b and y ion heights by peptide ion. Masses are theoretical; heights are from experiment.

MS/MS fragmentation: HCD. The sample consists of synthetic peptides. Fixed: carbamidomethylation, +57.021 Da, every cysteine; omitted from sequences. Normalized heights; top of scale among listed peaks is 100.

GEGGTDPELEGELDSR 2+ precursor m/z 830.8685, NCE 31
1144.548	100 = y10
676.326	31 = y6
262.151	28 = y2
805.369	26 = y7
918.453	24 = y8
572.778	23 = y10++
1259.575	15 = y11
1047.495	10 = y9
187.071	7 = b2
490.262	7 = y4
377.178	6 = y3
517.189	6 = b6
244.093	5 = b3
856.368	4 = b9
301.114	3 = b4
1474.666	3 = y14
175.119	2 = y1
402.162	2 = b5
619.305	2 = y5
743.284	2 = b8
985.411	2 = b10
1360.623	2 = y12
1417.644	2 = y13
630.291	1 = y11++

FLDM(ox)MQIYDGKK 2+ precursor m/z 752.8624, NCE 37
332.229	100 = y3
610.320	88 = y5
723.404	70 = y6
147.113	64 = y1
447.256	60 = y4
982.503	60 = y8
376.187	58 = b3
261.160	44 = b2
851.462	32 = y7
275.208	20 = y2
1244.565	14 = y10
523.222	13 = b4
654.263	9 = b5

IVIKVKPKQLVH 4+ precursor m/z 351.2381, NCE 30
156.077	100 = y1
538.851	89 = y9++
721.436	56 = y6
474.803	26 = y8++
425.269	25 = y7++
397.264	21 = y10+++
430.287	19 = y11+++
595.393	19 = y10++
361.221	18 = y6++
213.160	17 = b2
255.145	16 = y2
849.531	13 = y7
368.229	8 = y3
359.569	7 = y9+++
496.288	7 = y4
341.255	6 = b6++
948.599	6 = y8
624.383	5 = y5
1034.708	4 = b9
517.858	3 = b9++

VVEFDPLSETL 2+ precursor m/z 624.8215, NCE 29
233.150	100 = y2
199.144	69 = b2
132.102	53 = y1
590.282	38 = b5
659.361	28 = y6
328.187	27 = b3
800.419	25 = b7
1016.494	22 = b9
687.335	20 = b6
887.451	11 = b8
449.224	7 = y4
475.255	6 = b4
362.192	4 = y3
774.388	4 = y7

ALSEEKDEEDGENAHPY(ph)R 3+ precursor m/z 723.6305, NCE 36
515.201	100 = y3
652.260	23 = y4
185.128	15 = b2
326.634	11 = y4++
175.119	9 = y1
820.323	8 = y13++
1023.404	8 = y8
512.206	7 = y8++
837.340	7 = y6
756.275	6 = y12++
992.881	5 = y16++
272.160	3 = b3
418.149	2 = y2
419.174	2 = y6++
569.719	2 = y9++
884.844	2 = y14++
1138.431	2 = y9

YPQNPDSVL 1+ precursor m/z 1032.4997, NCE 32
503.225	100 = b4
530.282	79 = y5
389.182	42 = b3
261.123	34 = b2
715.305	27 = b6
869.436	23 = y8
802.337	18 = b7
644.325	17 = y6
901.405	15 = b8
600.278	8 = b5

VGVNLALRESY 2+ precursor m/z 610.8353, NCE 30
738.378	100 = y6
965.505	69 = y8
667.341	43 = y5
851.462	35 = y7
1121.595	26 = y10
554.257	24 = y4
157.097	17 = b2
256.166	16 = b3
370.208	13 = b4
182.081	11 = y1
1064.573	8 = y9
269.113	7 = y2
483.293	7 = b5
952.557	6 = b9
823.515	5 = b8
1039.589	5 = b10
520.298	4 = b10++
426.235	2 = y7++
476.782	2 = b9++
532.790	2 = y9++

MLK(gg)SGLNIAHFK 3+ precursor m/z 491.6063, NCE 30
502.277	100 = y4
615.361	77 = y5
614.844	67 = y10++
729.404	55 = y6
294.181	38 = y2
431.240	38 = y3
986.542	31 = y9
671.385	28 = y11++
245.132	21 = b2
858.450	21 = b7
487.270	20 = b3
744.407	16 = b6
899.510	16 = y8
147.113	14 = y1
365.206	11 = y6++
631.323	10 = b5
493.775	9 = y9++
308.184	7 = y5++
486.271	6 = b8++
429.729	5 = b7++
574.302	5 = b4
421.748	4 = y7++
842.488	4 = y7
251.642	3 = y4++
372.707	3 = b6++
216.124	2 = y3++
450.259	2 = y8++
1042.571	2 = b9

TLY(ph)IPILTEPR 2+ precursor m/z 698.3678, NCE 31
825.483	100 = y7
458.169	72 = b3
1181.597	22 = y9
215.139	16 = b2
938.567	13 = y8
272.172	12 = y2
615.346	11 = y5
571.253	10 = b4
502.262	5 = y4
728.430	4 = y6
413.245	3 = y7++
401.214	2 = y3
668.305	2 = b5
469.787	1 = y8++
781.390	1 = b6

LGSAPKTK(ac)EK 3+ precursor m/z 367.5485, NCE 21
494.277	100 = y9++
465.766	21 = y8++
386.732	18 = y6++
171.113	6 = b2
422.250	5 = y7++
772.456	5 = y6
547.309	3 = y4
147.113	2 = y1
258.145	1 = b3
675.404	1 = y5

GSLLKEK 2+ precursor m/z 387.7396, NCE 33
517.334	100 = y4
404.250	58 = y3
258.145	56 = b3
276.155	49 = y2
147.113	43 = y1
630.419	28 = y5
371.229	26 = b4
145.061	17 = b2
315.713	16 = y5++
359.229	14 = y6++
499.324	13 = b5
628.366	4 = b6
259.171	1 = y4++
717.451	1 = y6